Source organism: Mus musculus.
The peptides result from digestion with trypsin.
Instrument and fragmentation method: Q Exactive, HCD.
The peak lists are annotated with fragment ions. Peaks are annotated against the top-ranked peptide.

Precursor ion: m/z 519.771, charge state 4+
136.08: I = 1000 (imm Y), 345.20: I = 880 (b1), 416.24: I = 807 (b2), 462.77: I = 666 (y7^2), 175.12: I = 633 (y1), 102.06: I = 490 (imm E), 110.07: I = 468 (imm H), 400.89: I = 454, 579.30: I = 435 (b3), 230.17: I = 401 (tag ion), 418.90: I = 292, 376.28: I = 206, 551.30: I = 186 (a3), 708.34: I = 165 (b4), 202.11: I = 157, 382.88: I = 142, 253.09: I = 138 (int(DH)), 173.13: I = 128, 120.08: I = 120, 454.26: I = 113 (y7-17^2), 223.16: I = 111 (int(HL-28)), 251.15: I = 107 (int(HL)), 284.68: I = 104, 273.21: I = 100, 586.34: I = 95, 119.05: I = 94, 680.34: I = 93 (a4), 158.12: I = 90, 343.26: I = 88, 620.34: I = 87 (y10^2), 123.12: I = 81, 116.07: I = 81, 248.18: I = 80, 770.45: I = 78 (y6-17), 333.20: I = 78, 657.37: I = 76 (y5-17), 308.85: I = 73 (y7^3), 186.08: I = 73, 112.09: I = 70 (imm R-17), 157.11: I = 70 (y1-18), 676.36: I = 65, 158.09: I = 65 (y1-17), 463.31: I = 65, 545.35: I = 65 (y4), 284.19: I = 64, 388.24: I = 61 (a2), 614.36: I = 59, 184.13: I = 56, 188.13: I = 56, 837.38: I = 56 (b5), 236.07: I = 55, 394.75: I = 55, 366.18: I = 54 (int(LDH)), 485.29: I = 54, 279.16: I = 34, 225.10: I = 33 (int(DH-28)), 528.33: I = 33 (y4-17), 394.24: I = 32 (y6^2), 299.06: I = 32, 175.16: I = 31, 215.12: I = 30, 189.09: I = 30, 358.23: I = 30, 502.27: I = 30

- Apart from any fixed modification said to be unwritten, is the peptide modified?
  Yes (a TMT 6/10/11-plex tag on the N-terminus and deamidation on N1).

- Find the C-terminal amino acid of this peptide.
  Arginine, R.

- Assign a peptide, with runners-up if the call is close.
  (tmt)-N(deam)AYEESLDHLETLRR - 0.99